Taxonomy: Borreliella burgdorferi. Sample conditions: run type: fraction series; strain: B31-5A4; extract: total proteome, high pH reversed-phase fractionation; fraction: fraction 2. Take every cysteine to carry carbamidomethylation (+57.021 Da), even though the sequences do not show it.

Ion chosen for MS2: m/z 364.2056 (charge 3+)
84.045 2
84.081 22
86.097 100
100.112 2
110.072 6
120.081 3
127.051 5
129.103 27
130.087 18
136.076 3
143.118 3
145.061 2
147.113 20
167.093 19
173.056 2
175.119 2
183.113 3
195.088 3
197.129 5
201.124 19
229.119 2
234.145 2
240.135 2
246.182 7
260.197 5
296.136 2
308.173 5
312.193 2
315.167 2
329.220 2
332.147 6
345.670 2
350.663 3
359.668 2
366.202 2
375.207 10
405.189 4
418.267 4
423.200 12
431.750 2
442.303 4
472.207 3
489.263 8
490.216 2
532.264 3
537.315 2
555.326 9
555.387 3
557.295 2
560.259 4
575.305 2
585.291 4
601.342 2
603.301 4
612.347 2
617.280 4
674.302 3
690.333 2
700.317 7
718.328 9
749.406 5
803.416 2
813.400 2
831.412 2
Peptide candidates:
1. LN(deam)INFDLIK (confidence 0.90)
Modifications: deamidation on N2
Molecular formula: C51H83N11O15
Intensity explained: 65%
Cleavages seen: 7 of 8
Stretches of unproven order: N4-F5
Annotation: imm K-NH3 at 84.081, imm L/I at 86.097, imm F at 120.081, y1-H2O at 129.103, y1-NH3 at 130.087, y1 at 147.113, a2 at 201.124, b2 at 229.119, y2 at 260.197, y6-H2O++ at 366.202, y6++ at 375.207, y7++ at 431.750, y8++ at 489.263, internal N(deam)INF at 490.216, a5 at 575.305, b5-H2O at 585.291, b5 at 603.301, a6 at 690.333, b6-H2O at 700.317, b6 at 718.328, y6 at 749.406, a7 at 803.416, b7-H2O at 813.400, b7 at 831.412